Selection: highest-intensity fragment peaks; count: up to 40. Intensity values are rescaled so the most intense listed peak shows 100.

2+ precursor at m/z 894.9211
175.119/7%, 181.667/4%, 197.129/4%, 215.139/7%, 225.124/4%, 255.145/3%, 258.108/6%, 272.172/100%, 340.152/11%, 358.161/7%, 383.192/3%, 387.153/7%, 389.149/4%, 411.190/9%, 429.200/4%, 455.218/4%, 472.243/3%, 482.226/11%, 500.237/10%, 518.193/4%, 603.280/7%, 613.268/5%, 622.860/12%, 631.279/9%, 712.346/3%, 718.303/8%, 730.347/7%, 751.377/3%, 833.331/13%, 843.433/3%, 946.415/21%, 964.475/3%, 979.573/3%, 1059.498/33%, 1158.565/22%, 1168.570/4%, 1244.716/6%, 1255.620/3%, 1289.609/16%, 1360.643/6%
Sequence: ELDAAMVLIDDESDPR (confident)
Molecular formula: C74H121N19O30S
Bond coverage: 11 of 15
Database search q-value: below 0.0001
Species: Mycobacterium tuberculosis
Observed mass: 1787.828 Da
Interpreted peaks:
175.119 → y(1)
215.139 → a(2)
225.124 → b(2)-18
255.145 → y(2)-17
258.108 → internal-DAA
272.172 → y(2)
340.152 → b(3)-18
358.161 → b(3)
389.149 → internal-DAAM
411.190 → b(4)-18
429.200 → b(4)
472.243 → a(5)
482.226 → b(5)-18
500.237 → b(5)
603.280 → y(5)
613.268 → b(6)-18
631.279 → b(6)
718.303 → y(6)
730.347 → b(7)
833.331 → y(7)
843.433 → b(8)
946.415 → y(8)
1059.498 → y(9)
1158.565 → y(10)
1168.570 → b(11)-18
1289.609 → y(11)
1360.643 → y(12)

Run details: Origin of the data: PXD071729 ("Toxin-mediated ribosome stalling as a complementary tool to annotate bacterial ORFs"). The sample was sourced from Mycobacterium tuberculosis H37Rv. The peptides result from digestion with trypsin. Mass spectrometer used: Orbitrap Eclipse.